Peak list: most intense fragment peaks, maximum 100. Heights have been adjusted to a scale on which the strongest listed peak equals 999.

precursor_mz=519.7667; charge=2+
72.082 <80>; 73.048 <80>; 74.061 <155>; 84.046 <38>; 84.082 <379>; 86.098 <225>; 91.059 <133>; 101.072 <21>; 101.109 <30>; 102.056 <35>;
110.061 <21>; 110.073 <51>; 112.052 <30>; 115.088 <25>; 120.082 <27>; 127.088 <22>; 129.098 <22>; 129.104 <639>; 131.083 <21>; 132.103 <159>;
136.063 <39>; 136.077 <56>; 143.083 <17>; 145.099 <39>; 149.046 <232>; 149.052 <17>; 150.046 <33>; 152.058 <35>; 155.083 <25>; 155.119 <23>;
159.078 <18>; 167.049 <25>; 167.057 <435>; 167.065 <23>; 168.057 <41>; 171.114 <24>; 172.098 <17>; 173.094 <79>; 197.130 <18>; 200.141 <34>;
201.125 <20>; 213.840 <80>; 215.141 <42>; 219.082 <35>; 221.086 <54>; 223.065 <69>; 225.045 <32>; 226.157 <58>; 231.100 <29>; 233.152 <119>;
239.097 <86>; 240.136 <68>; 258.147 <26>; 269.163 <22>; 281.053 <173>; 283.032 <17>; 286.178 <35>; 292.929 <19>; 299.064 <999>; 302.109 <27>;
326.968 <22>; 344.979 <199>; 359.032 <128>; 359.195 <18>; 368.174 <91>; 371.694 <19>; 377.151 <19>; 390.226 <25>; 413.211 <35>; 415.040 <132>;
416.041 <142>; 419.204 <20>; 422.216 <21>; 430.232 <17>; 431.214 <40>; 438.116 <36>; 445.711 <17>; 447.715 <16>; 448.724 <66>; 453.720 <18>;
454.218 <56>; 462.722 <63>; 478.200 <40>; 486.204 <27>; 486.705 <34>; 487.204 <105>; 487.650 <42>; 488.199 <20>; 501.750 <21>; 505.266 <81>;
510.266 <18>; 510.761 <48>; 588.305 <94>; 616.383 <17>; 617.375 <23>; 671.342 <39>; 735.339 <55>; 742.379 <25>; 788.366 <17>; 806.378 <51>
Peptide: KETASAM[+15.9949]ATL, 99%
Chemical formula: C42H75N11O17S | Monoisotopic mass: 1037.5063 Da | Precursor mass error: +12.1 ppm | Intensity explained: 25% | Backbone bonds with an ion: 7 of 9 | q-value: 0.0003 | Protein: Lysine-specific demethylase 5B (KDM5B, Q9UGL1) | Position in protein: 1136-1145 | Organism: Homo sapiens
Explained peaks:
132.103 y1
233.152 y2
258.147 b2
359.195 b3
430.232 b4
588.305 b6
735.339 b7
368.174 b7^2+
806.378 b8
454.218 b9^2+
215.141 y2-18
286.178 y3-18
240.136 b2-18
413.211 b4-17
671.342 b7-64
742.379 b8-64
788.366 b8-18
101.109 a1
510.761 precursor-18^2+
74.061 imm(T)
84.046 imm(E-18)
84.082 imm(K-17)
86.098 imm(L/I)
102.056 imm(E)

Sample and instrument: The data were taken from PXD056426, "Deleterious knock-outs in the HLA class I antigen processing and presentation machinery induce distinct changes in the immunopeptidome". Sample: Homo sapiens. Conditions of this sample: strain: HAP1; material: cultured cells; extract: HLA class I immunopeptides (W6/32 immunoprecipitation). Measurement was carried out with no protease digestion. MS2 spectra: HCD, acquired on Q Exactive HF.